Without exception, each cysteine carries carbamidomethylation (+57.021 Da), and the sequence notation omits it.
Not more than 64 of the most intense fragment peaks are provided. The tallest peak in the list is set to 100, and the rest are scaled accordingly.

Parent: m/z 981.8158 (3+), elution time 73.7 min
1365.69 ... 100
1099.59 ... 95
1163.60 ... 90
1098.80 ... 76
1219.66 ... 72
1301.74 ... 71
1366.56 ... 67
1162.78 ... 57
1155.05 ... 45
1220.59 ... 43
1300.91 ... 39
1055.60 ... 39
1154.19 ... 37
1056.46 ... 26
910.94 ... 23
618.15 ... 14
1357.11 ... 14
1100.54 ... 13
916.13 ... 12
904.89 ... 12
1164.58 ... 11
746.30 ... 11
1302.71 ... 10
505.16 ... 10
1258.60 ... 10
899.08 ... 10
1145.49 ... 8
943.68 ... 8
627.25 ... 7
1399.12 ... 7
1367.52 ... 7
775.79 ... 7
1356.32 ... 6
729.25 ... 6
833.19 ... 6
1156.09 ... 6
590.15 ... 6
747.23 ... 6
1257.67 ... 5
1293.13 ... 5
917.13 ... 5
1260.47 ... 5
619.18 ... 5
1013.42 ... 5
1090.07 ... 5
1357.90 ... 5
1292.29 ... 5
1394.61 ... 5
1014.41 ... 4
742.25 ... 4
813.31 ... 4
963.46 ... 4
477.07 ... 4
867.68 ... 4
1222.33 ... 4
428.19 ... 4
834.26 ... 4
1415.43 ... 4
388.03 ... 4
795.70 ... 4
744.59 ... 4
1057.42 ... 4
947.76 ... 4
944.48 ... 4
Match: IVEYLQSYDEITAMTGDGVN[+0.9840]DAPALKK via the M+1 peak
Confidence in the match: probable, 90%
Molecular formula: C129H204N30O46S
Peak identities:
1365.69 ... 100 = y25(2+)
1099.59 ... 95 = unknown
1163.60 ... 90 = unknown
1098.80 ... 76 = y21(2+)
1219.66 ... 72 = y23(2+)
1301.74 ... 71 = unknown
1366.56 ... 67 = unknown
1162.78 ... 57 = y22(2+)
1155.05 ... 45 = unknown
1220.59 ... 43 = unknown
1300.91 ... 39 = y24(2+)
1055.60 ... 39 = y20(2+)
1154.19 ... 37 = unknown
1056.46 ... 26 = unknown
910.94 ... 23 = y25(3+)
618.15 ... 14 = b5
1357.11 ... 14 = y25-NH3(2+) or y25-H2O(2+)
1100.54 ... 13 = unknown
916.13 ... 12 = y18(2+)
904.89 ... 12 = y25-H2O(3+)
1164.58 ... 11 = unknown
746.30 ... 11 = b6
1302.71 ... 10 = unknown
505.16 ... 10 = b4
1258.60 ... 10 = unknown
899.08 ... 10 = b16-H2O(2+)
1145.49 ... 8 = unknown
943.68 ... 8 = unknown
627.25 ... 7 = y6
1399.12 ... 7 = unknown
1367.52 ... 7 = unknown
775.79 ... 7 = unknown
1356.32 ... 6 = unknown
729.25 ... 6 = b6-NH3
833.19 ... 6 = b7
1156.09 ... 6 = unknown
590.15 ... 6 = unknown
747.23 ... 6 = b6+i
1257.67 ... 5 = unknown
1293.13 ... 5 = unknown
917.13 ... 5 = unknown
1260.47 ... 5 = unknown
619.18 ... 5 = b5+i
1013.42 ... 5 = y10
1090.07 ... 5 = unknown
1357.90 ... 5 = unknown
1292.29 ... 5 = unknown
1394.61 ... 5 = unknown
1014.41 ... 4 = unknown
742.25 ... 4 = y7
813.31 ... 4 = unknown
963.46 ... 4 = unknown
477.07 ... 4 = unknown
867.68 ... 4 = unknown
1222.33 ... 4 = unknown
428.19 ... 4 = unknown
834.26 ... 4 = b7+i
1415.43 ... 4 = unknown
388.03 ... 4 = unknown
795.70 ... 4 = unknown
744.59 ... 4 = unknown
1057.42 ... 4 = unknown
947.76 ... 4 = unknown
944.48 ... 4 = unknown

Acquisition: Digest: trypsin. Method used for fragmentation: CID. Fragments were measured at unit resolution, so match them within 0.5 m/z.